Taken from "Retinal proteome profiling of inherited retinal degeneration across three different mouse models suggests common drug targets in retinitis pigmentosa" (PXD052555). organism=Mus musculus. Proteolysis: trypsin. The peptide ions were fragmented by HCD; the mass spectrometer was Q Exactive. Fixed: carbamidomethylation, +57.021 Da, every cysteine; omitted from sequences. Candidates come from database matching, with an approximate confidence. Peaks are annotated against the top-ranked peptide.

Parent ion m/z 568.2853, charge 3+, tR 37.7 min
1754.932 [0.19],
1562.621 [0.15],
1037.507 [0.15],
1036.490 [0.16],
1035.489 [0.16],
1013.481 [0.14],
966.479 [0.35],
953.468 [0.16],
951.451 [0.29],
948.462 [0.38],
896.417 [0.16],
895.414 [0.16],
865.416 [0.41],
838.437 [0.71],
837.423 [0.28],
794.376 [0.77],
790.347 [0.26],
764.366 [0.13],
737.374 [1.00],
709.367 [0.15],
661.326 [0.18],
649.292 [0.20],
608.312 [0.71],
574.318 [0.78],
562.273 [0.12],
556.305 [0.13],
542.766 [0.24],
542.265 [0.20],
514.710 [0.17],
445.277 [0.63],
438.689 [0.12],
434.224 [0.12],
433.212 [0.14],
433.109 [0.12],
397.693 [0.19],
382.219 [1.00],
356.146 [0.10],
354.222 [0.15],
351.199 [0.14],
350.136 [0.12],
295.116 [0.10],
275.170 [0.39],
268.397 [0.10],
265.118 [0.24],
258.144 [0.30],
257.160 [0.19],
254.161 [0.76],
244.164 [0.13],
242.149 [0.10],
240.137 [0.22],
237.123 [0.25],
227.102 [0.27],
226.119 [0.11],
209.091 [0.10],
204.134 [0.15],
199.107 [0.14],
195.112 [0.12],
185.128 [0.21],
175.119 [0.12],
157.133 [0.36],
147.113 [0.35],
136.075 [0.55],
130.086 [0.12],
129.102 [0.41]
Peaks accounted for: y1 = 147.113; y2 = 275.170; y4 = 445.277; y5 = 574.318; y6 = 737.374; y7 = 838.437; y12++ = 661.326; b2 = 254.161; b3 = 382.219; b4++ = 240.137; b5 = 608.312; b7 = 794.376; b7++ = 397.693; b8 = 865.416; b8++ = 433.212; y1-H2O = 129.102; y1-NH3 = 130.086; y2-H2O = 257.160; y2-NH3 = 258.144; y5-H2O = 556.305; b9-H2O = 948.462; b12-H2O++ = 649.292; a3 = 354.222; a8 = 837.423; precursor-H2O+++ = 562.273; int PE-CO = 199.107; int PE-H2O = 209.091; int PQ = 226.119; int PE = 227.102; int TY-CO = 237.123; int IQ = 242.149; int TY = 265.118; int YEG = 350.136; int PEE = 356.146; Imm-Y = 136.075
Likeliest peptide: RPQPEEGATYEGIQK
Confidence: 99%
Elemental formula: C73H115N21O26; Mass error: +1.1 ppm; Cleavages seen: 11 of 14; Protein's organism: Mus musculus; Order not fixed by the main ion series: R1-P2, E6-G7, G12-I13